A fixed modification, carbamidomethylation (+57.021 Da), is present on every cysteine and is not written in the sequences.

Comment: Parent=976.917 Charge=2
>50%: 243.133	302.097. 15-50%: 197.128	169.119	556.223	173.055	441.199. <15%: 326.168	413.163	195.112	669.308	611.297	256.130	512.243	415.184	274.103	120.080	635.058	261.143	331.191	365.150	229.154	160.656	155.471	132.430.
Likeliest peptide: DGELPVEDDIDLS(+79.97)DVEL - 80%; or none of these - 20%
Measured neutral mass: 1951.819 Da
Peak labels:
* 261.143 = y2+
* 173.055 = b2+
* 302.097 = b3+
* 415.184 = b4+
* 512.243 = b5+
* 611.297 = b6+
* 243.133 = y2-H2O+
* 274.103 = a3+
* 197.128 = int PV
* 326.168 = int PVE
* 441.199 = int PVED
* 556.223 = int PVEDD
* 669.308 = int PVEDDI

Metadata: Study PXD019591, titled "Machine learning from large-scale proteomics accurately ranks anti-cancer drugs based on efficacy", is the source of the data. Organism(s): Homo sapiens. Experimental condition: material: cancer cell line. Proteins were cut into peptides with trypsin. Instrument = Q Exactive Plus.